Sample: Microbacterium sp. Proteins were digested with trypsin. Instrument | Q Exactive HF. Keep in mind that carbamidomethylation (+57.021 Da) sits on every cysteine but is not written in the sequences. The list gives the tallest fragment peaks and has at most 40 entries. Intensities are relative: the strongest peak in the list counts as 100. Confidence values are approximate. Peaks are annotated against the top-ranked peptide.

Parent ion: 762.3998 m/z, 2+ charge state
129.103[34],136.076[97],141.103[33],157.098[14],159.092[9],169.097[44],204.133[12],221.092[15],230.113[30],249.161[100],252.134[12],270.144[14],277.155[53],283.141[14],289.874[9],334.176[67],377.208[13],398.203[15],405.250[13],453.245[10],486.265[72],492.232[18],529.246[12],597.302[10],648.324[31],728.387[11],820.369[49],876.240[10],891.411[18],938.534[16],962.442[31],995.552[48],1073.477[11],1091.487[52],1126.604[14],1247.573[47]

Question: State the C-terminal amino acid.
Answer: Lysine [K].

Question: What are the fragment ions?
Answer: 204.133 y(2) +GK; 486.265 y(5) +PAN; 728.387 y(7) +IE; 938.534 y(9) +PI; 995.552 y(10) +G; 1126.604 y(11) +M; 169.097 b(2) +PA; 270.144 b(3) +T; 398.203 b(4) +Q; 529.246 b(5) +M; 129.103 y(1)-H2O; 597.302 y(6)-H2O; 252.134 b(3)-H2O; 141.103 a(2); 283.141 PAN internal

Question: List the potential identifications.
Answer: {"PATQMGPIIEPANGK": 0.99}